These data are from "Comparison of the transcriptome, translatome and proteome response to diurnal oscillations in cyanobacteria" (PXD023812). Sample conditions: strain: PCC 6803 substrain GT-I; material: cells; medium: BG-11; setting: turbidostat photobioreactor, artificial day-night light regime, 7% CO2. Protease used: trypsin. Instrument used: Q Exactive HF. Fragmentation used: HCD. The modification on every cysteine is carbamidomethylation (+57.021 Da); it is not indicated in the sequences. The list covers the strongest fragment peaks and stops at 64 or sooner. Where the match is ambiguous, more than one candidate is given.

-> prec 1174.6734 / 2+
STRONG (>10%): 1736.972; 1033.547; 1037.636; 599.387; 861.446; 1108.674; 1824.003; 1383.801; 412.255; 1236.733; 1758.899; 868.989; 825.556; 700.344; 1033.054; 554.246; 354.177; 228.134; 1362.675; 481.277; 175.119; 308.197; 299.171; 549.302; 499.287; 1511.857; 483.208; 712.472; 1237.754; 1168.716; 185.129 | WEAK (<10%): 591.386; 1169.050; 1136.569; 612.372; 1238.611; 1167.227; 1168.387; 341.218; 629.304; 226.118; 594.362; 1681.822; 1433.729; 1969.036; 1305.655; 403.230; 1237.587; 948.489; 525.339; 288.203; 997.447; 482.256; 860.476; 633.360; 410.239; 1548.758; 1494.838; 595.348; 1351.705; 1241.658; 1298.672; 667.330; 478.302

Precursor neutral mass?
2347.332 Da, calculated as (m/z − 1.00728) × 2.

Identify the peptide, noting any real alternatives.
IAINLSPQQFQAPDLLPTILR, firm

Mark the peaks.
y1 = 175.119, b2 = 185.129, internal PQ = 226.118, internal IN = 228.134, y2 = 288.203, internal AIN = 299.171, internal INL = 341.218, internal PQQ = 354.177, b4 = 412.255, b5 = 525.339, b6-H2O = 594.362, b6-NH3 = 595.348, y5 = 599.387, b6 = 612.372, internal PQQFQ = 629.304, internal PQQFQA = 700.344, y6 = 712.472, y7 = 825.556, y15-NH3 2+ = 860.476, y15 2+ = 868.989, y9 = 1037.636, y10 = 1108.674, y11 = 1236.733, y12 = 1383.801, y13-NH3 = 1494.838, y13 = 1511.857, y15 = 1736.972, y16 = 1824.003